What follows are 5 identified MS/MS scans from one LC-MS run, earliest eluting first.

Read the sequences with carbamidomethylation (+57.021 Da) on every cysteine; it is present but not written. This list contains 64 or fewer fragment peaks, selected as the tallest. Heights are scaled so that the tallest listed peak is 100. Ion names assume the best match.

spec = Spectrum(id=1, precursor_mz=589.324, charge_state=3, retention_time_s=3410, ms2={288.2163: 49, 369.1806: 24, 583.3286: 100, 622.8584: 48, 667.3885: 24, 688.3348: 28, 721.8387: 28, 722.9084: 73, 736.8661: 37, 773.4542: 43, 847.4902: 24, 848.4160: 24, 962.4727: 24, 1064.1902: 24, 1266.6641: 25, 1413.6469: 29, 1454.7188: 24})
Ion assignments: {"prec-H2O 3+": 583.3286, "y12 2+": 722.9084, "y10 2+": 622.8584, "y13 2+": 773.4542, "b11": 1266.6641}
Shortlist:
#1 GYTSLSLFLQRPDLR, probable
Elemental formula: C80H128N22O23 | Observed mass: 1764.950 Da | Residues whose order the peaks leave open: G1-Y2, S4-L5, S6-R11, P12-R15

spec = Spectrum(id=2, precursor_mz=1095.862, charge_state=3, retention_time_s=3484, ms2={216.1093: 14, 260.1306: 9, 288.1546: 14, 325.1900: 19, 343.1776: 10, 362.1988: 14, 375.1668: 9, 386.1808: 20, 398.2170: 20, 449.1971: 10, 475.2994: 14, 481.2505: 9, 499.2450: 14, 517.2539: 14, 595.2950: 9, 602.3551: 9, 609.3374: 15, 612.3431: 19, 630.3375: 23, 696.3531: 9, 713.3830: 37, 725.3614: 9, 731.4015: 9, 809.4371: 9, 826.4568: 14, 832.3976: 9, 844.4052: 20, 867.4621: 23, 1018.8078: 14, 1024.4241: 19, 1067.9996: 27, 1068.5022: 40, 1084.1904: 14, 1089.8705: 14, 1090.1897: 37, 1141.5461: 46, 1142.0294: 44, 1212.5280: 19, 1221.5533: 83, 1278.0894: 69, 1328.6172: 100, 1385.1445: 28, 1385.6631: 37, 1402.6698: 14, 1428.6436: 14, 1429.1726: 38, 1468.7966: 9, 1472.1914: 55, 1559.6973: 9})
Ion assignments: {"y23 2+": 1328.6172, "y21 2+": 1221.5533, "y22 2+": 1278.0894, "y26 2+": 1472.1914, "y20 2+": 1141.5461, "y19 2+ isotope": 1068.5022, "y12-NH3": 1385.6631, "b7-H2O": 713.3830, "prec-NH3 3+": 1090.1897, "y24 2+": 1385.1445, "y19 2+": 1067.9996, "y8": 867.4621, "b6": 630.3375, "b3-H2O": 325.1900, "b6-H2O": 612.3431, "y21-H2O 2+": 1212.5280, "y3": 362.1988, "b8-H2O": 826.4568, "prec-H2O 3+": 1089.8705, "y12": 1402.6698, "internal-SSL": 288.1546, "b5-H2O": 499.2450, "b5": 517.2539, "internal-TIC": 375.1668, "a6": 602.3551, "b7": 731.4015}
Shortlist:
#1 ITQSSLTICFPEYTGANKYDEAASYIQSK, probable
Elemental formula: C145H221N35O50S | Observed mass: 3284.564 Da | Residues whose order the peaks leave open: I1-Q3, P11-N17, K18-E21, A22-I26, Q27-K29

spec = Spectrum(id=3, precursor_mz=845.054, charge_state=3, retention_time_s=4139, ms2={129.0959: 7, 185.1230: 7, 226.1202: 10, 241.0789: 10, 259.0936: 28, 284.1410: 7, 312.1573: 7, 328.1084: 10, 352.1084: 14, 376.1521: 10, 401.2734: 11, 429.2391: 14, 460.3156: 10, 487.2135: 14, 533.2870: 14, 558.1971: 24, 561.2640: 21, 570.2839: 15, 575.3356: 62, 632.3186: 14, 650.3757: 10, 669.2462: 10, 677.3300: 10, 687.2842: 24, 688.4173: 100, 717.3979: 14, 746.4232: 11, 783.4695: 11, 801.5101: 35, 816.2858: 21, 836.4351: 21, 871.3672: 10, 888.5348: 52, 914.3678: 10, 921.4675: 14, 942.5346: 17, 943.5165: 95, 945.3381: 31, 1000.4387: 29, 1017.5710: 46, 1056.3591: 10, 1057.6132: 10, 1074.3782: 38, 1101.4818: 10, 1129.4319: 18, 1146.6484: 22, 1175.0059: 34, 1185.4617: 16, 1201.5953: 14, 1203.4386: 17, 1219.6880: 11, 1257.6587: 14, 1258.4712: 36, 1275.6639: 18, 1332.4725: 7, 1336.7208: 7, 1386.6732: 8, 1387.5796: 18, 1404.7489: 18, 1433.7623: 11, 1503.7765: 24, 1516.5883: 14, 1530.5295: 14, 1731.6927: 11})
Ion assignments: {"y6": 688.4173, "y5": 575.3356, "y8": 888.5348, "y9": 1017.5710, "b12": 1258.4712, "y7": 801.5101, "y21 2+": 1175.0059, "internal-PAGCGD": 558.1971, "y11": 1275.6639, "b11": 1129.4319, "y11-H2O": 1257.6587, "b14": 1516.5883, "b9": 871.3672, "y4": 460.3156, "y12-H2O": 1386.6732}
Shortlist:
#1 AIPAGCGDEEEEEEESILDTVLK, probable
Elemental formula: C105H169N25O45S | Observed mass: 2532.140 Da | Residues whose order the peaks leave open: A1-I2, P3-E9, T20-K23

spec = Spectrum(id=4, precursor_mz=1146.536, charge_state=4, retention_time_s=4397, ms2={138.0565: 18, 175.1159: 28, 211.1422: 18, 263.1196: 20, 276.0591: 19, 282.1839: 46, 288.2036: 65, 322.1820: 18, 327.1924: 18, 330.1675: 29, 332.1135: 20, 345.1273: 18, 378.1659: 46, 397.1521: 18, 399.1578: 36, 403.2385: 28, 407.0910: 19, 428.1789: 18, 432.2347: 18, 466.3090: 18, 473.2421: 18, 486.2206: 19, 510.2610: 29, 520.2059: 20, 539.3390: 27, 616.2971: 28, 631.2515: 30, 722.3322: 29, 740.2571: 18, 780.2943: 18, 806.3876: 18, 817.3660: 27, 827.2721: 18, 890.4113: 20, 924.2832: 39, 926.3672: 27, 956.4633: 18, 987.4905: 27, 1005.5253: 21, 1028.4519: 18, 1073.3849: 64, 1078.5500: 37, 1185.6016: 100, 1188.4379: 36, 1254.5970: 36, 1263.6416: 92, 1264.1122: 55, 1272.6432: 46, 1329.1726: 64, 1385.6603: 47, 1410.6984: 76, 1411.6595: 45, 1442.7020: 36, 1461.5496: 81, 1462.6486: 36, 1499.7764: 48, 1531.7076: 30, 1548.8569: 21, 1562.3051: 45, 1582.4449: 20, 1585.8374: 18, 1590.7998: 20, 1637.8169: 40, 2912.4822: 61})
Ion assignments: {"y10": 1185.6016, "y22 2+": 1263.6416, "b12": 1461.5496, "y2": 288.2036, "y26": 2912.4822, "y14": 1499.7764, "y24 2+": 1385.6603, "internal-PLA": 282.1839, "b3": 378.1659, "y11": 1272.6432, "y19 2+": 1078.5500, "b10": 1188.4379, "y22-H2O 2+": 1254.5970, "internal-TLD": 330.1675, "y1": 175.1159}
Shortlist:
#1 VYDACMDAFDCLPLAALMNQQFLCVHGGLSPEINTLDDIR, probable
Elemental formula: C198H308N52O63S5 | Observed mass: 4582.115 Da | Residues whose order the peaks leave open: V1-D3, A4-D10, C11-L12, P13-L14, L17-M18, N19-Q21, F22-H26, G27-L29, P31-D38

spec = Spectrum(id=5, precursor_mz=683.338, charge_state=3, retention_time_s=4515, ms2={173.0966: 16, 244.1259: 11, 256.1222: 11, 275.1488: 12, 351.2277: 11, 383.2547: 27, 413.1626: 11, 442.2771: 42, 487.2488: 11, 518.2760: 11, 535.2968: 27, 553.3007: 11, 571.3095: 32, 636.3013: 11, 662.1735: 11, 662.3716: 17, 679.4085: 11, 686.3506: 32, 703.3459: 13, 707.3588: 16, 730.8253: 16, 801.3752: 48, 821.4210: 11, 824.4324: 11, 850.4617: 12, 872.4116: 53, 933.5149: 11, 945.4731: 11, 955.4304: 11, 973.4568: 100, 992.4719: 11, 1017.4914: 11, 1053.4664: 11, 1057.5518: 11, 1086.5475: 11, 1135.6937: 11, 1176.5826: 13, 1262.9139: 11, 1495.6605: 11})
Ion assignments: {"y9": 973.4568, "y8": 872.4116, "y7": 801.3752, "y4": 442.2771, "y5": 571.3095, "y6": 686.3506, "b5-H2O": 535.2968, "b10": 1176.5826, "b5": 553.3007, "y9-H2O": 955.4304, "b9-H2O": 1057.5518, "y10": 1086.5475}
Shortlist:
#1 [Acetyl]-VNPTVFFDITADDEPLGR, probable
Elemental formula: C92H138N22O31 | Observed mass: 2046.992 Da | Residues whose order the peaks leave open: V1-V5, F6-D8, P15-R18

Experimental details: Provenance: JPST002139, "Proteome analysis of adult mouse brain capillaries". Sample species: Mus musculus. The study sets up a method to isolate brain capillaries from a single mouse brain for proteomic analysis of the blood-brain barrier. This deposit holds the adult mouse data: brain capillary fractions and whole brain lysates, later compared with neonatal capillary fractions. Brain capillary fractions isolated from single mouse brains and whole brain lysates; trypsin digestion with phase transfer surfactant; nanoLC on TripleTOF, information-dependent acquisition (IDA) and DIA/SWATH for quantification. Sample conditions: time: adult. The peptides result from digestion with trypsin. Instrument used: TripleTOF 5600.